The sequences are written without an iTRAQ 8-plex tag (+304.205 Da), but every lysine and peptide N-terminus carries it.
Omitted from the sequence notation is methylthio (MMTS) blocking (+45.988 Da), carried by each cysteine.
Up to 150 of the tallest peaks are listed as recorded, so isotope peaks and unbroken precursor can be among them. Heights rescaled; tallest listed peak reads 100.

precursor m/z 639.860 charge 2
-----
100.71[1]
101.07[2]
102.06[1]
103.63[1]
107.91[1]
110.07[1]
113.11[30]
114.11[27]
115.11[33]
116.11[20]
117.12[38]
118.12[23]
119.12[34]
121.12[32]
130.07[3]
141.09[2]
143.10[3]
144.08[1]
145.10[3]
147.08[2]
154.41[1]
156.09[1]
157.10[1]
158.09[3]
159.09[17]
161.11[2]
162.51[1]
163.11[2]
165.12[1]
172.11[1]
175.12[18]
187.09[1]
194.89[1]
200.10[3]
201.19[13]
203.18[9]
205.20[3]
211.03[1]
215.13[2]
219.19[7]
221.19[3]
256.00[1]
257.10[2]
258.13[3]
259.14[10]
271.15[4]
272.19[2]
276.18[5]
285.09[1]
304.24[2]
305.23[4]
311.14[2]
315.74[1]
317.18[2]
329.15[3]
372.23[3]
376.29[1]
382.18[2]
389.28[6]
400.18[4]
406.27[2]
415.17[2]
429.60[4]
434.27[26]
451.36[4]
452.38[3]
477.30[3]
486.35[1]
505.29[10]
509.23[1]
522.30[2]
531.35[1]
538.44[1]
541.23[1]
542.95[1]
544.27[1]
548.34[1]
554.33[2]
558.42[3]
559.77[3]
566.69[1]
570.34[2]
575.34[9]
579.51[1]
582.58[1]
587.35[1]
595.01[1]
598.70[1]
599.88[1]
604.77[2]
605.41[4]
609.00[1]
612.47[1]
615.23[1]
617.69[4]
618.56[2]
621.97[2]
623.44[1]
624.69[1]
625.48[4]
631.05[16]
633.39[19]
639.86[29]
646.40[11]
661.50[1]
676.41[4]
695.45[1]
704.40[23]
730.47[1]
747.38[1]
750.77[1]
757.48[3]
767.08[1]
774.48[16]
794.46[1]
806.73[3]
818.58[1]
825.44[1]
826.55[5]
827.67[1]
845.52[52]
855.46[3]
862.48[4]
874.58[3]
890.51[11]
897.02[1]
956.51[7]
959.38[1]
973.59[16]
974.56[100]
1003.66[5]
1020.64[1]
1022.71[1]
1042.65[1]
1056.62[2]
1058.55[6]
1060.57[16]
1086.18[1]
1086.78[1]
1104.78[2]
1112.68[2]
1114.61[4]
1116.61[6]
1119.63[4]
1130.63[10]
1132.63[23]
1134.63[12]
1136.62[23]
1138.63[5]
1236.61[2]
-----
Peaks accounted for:
  158.09 y1-NH3
  159.09 Imm-W
  175.12 y1
  258.13 y2-H2O
  259.14 y2-NH3
  276.18 y2
  372.23 y3-NH3
  389.28 y3
  406.27 a1
  434.27 b1
  477.30 a2
  505.29 b2
  558.42 y4-NH3
  575.34 y4
  605.41 a3
  631.05 prec-H2O++
  633.39 b3
  646.40 y5
  676.41 a4
  704.40 b4
  757.48 y6-NH3
  774.48 y6
  845.52 y7
  862.48 a5
  890.51 b5
  1003.66 b6
Best match: EAQAWITR [near certain, 99%]
Formula: C50[13C]7H91N16[15N]O16
Calculated mass: 1277.7035 Da

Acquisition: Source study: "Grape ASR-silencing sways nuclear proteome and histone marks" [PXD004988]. Sample organism: Vitis vinifera. The enzyme used for digestion was trypsin. The mass spectrometer used for acquisition was LTQ Orbitrap Velos. Fragments were measured at unit resolution, so match them within 0.5 m/z.